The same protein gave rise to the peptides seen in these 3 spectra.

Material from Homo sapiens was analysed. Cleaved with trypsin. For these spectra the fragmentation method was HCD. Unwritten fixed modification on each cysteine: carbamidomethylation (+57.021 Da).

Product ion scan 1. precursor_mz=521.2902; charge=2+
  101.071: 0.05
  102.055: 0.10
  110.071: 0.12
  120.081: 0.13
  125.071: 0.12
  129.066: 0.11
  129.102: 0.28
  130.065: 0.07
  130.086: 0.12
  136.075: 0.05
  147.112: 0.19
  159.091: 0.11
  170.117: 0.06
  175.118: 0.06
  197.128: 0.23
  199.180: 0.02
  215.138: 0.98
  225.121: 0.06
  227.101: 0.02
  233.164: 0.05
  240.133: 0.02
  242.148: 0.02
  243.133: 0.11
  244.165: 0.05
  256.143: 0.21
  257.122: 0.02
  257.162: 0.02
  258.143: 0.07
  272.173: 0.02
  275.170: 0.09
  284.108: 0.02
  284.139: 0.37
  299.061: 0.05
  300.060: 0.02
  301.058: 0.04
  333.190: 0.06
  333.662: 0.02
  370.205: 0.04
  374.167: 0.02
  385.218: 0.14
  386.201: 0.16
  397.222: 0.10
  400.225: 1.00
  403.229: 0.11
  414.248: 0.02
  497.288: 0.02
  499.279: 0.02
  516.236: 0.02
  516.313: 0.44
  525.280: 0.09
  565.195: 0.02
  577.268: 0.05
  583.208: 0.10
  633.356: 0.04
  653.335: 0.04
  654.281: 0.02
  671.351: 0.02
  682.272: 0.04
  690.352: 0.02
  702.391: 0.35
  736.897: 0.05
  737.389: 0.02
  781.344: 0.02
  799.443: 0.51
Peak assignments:
101.071,Imm-Q
102.055,a(1)
129.102,y(1)-H2O
130.086,y(1)-NH3
147.112,y(1)
159.091,Imm-W
215.138,a(2)
225.121,b(2)-H2O
242.148,internal IQ
243.133,b(2)
256.143,internal PW-CO
257.122,internal QQ
257.162,y(2)-H2O
258.143,y(2)-NH3
275.170,y(2)
284.139,internal PW
370.205,internal IQQ
385.218,y(3)-H2O
386.201,y(3)-NH3
397.222,internal IPW
400.225,y(6)++
403.229,y(3)
516.313,y(4)
525.280,internal PWIQ
653.335,internal PWIQQ
702.391,y(5)
799.443,y(6)
What it could be:
1) EIPWIQQK | high, 99%

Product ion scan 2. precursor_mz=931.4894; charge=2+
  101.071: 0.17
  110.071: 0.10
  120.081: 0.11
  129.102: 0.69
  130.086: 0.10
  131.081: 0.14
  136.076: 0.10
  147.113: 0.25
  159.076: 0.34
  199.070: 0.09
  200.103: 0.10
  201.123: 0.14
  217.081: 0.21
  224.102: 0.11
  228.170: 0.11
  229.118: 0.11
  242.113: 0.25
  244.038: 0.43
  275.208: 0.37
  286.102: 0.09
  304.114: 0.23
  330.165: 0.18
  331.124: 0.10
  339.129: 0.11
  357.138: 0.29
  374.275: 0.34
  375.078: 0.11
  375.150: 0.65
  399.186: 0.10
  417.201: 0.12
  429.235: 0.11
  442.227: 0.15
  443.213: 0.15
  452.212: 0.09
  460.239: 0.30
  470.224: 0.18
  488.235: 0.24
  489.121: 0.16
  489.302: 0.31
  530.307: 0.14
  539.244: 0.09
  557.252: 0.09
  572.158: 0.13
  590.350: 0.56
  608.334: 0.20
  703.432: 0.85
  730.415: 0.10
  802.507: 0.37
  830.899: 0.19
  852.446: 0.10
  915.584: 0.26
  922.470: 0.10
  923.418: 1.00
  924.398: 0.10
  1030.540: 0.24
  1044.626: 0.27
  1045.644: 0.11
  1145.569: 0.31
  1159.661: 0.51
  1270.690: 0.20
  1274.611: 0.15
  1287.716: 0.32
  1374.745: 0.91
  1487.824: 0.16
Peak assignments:
101.071,Imm-Q
129.102,y(1)-H2O
130.086,y(1)-NH3
131.081,a(2)
147.113,y(1)
159.076,b(2)
199.070,internal TD-H2O
201.123,internal LS
217.081,internal TD
228.170,internal VK
229.118,internal DL
242.113,b(3)-H2O
275.208,y(2)
286.102,internal STD-H2O
304.114,internal STD
330.165,internal TDL
331.124,internal SQD
357.138,b(4)-H2O
374.275,y(3)
375.150,b(4)
429.235,internal VLTD
460.239,a(5)
470.224,b(5)-H2O
488.235,b(5)
489.302,y(4)
557.252,b(6)-H2O
590.350,y(5)
703.432,y(6)
802.507,y(7)
852.446,y(15)++
915.584,y(8)
1044.626,y(9)
1159.661,y(10)
1270.690,y(11)-NH3
1287.716,y(11)
1374.745,y(12)
1487.824,y(13)
What it could be:
1) ASTDLSQDELVLTDVKK | high, 99%

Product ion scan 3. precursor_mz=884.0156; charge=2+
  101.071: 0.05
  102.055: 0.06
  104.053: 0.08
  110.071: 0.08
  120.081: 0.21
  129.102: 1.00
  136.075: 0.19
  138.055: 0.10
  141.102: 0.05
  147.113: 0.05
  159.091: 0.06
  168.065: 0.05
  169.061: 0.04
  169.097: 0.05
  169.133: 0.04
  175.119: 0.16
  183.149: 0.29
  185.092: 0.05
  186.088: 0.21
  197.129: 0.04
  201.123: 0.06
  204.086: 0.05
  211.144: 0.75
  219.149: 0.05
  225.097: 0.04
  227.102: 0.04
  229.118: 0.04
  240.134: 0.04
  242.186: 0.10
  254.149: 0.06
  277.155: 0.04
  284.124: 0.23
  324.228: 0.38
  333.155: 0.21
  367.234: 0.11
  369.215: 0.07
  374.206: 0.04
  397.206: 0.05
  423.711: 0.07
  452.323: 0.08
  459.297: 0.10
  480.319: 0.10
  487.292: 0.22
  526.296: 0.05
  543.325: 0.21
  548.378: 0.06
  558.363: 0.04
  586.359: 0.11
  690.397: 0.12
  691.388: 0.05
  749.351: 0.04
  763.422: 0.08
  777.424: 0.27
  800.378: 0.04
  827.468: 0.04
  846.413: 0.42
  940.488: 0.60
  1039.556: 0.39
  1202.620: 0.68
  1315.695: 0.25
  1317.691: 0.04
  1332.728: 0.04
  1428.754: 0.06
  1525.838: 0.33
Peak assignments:
120.081,Imm-F
136.075,Imm-Y
175.119,y(1)
183.149,internal PL-CO
211.144,internal PL
242.186,b(2)
277.155,internal IY
324.228,internal PLI
369.215,internal PGLT
452.323,b(4)
487.292,b(8)-NH3++
526.296,y(5)-NH3
543.325,y(5)
548.378,b(5)-NH3
586.359,internal PLIYV
690.397,y(6)
763.422,y(13)++
777.424,y(7)
827.468,y(14)++
940.488,y(8)
1039.556,y(9)
1202.620,y(10)
1315.695,y(11)
1525.838,y(13)
What it could be:
1) LKPLIYVYSFPGLTR | high, 99%

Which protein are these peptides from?
Cilia- and flagella-associated protein 43 (CFAP43, Q8NDM7).